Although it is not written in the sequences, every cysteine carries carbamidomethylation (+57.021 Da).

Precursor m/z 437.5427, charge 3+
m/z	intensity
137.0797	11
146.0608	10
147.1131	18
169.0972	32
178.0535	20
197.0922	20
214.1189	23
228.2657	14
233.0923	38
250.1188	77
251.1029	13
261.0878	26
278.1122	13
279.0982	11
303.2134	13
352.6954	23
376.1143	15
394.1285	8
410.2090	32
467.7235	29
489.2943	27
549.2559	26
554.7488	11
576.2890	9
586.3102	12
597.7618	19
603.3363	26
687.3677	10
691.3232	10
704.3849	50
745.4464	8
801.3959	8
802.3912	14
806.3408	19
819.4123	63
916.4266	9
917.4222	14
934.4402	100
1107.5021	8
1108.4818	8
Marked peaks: 147.1131 -> y1+ +K | 576.2890 -> y4+ +NWE | 819.4123 -> y6+ +KD | 410.2090 -> y6++ | 934.4402 -> y7+ +D | 467.7235 -> y7++ | 549.2559 -> y8++ +Y | 214.1189 -> b2+ +VN | 801.3959 -> y6-H2O+ | 802.3912 -> y6-NH3+ | 916.4266 -> y7-H2O+ | 597.7618 -> y9-NH3++ | 197.0922 -> b2-NH3+
Putative peptide: VNYDKDNWEK
Conf.: 0.85
Other candidates: none of these, 0.15
Modified residues: none; Mass error: +9.4 ppm; Matched intensity: 41%; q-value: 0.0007; Measured neutral mass: 1309.606 Da

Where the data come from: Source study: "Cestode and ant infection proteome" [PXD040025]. Sample origin: Temnothorax nylanderi. Protease for the digest: trypsin. How were the spectra acquired? On Q Exactive HF, using HCD.